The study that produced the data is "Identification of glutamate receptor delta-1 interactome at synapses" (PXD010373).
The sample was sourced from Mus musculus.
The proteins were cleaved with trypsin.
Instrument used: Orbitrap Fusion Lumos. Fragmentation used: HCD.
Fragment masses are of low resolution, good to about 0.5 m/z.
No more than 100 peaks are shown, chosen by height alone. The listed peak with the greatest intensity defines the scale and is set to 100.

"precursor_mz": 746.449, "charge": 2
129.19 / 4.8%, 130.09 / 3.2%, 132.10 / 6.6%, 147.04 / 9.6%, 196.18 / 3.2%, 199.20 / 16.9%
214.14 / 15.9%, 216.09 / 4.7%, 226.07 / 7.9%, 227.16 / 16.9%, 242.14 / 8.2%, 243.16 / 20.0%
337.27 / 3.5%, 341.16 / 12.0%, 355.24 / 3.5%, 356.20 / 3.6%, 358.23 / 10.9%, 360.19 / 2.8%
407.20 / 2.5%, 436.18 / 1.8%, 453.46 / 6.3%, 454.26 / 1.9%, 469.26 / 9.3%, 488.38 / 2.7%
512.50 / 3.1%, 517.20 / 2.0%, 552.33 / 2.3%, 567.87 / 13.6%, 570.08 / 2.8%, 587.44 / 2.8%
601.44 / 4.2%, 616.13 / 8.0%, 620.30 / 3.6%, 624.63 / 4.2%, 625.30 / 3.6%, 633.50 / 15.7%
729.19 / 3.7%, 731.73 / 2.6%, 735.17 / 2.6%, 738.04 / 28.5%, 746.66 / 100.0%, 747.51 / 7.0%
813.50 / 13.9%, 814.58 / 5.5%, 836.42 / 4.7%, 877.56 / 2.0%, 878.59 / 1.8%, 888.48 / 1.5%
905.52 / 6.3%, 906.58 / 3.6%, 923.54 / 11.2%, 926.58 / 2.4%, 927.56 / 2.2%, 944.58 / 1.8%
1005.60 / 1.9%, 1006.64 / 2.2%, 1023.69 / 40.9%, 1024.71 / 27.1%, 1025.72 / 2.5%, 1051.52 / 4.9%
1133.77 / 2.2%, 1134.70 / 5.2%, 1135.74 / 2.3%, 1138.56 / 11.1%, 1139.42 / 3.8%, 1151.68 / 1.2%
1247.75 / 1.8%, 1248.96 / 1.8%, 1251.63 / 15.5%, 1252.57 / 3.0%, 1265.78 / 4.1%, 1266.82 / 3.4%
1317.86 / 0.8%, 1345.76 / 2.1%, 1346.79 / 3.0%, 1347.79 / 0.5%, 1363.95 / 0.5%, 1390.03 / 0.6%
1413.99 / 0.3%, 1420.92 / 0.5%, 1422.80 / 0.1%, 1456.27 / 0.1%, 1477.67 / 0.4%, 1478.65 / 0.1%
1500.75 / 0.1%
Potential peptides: {"LINQPLPDLKNVK": "99%"}
Mods: none
Theoretical neutral mass: 1490.8821 Da
Explained intensity: 37%
Cleavages seen: 9 of 12
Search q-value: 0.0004
Order not shown by the fragments: P7-D8, N11-V12
Identified fragments:
129.19  y_1-H2O
147.04  y_1
199.20  a_2
227.16  b_2
341.16  b_3
360.19  y_3
407.20  y_7++
469.26  b_4
488.38  y_4
512.50  y_9++
601.44  y_5
633.50  y_11++
813.50  y_7
814.58  y_7 13C
926.58  y_8
1005.60  y_9-H2O
1006.64  y_9-NH3
1023.69  y_9
1024.71  y_9 13C
1133.77  y_10-H2O
1134.70  y_10-NH3
1135.74  y_10-NH3 13C
1151.68  y_10
1247.75  y_11-H2O
1265.78  y_11
1266.82  y_11 13C
1345.76  b_12